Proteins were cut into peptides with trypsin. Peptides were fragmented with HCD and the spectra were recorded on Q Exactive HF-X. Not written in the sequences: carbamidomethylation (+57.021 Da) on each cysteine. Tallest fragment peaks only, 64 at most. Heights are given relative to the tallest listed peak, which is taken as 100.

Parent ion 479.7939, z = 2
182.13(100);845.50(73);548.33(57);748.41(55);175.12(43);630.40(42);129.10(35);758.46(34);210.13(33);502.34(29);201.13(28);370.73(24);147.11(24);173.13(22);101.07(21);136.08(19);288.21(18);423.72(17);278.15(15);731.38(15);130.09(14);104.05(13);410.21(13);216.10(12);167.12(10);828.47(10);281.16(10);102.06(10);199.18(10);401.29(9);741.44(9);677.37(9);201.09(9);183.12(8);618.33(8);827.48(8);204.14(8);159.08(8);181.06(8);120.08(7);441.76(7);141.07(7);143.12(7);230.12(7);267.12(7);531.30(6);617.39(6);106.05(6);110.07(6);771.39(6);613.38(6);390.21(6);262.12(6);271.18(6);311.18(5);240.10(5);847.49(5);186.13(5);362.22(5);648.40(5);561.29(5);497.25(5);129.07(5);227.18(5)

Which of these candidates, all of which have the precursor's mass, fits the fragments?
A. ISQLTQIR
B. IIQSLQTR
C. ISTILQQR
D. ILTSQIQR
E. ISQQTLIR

E, sequence ISQQTLIR. Counting the matched b and y ions gives 6 for A, 3 for B, 4 for C, 3 for D and 8 for E.

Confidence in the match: very high, 99%
Peak annotations: 845.50 y(7), 175.12 y(1), 630.40 y(5), 758.46 y(6), 502.34 y(4), 201.13 b(2), 370.73 y(6)-H2O++, 173.13 a(2), 101.07 imm. Q, 288.21 y(2), 828.47 y(7)-NH3, 401.29 y(3), 741.44 y(6)-NH3, 183.12 b(2)-H2O, 827.48 y(7)-H2O, 613.38 y(5)-NH3, 271.18 y(2)-NH3, 311.18 b(3)-H2O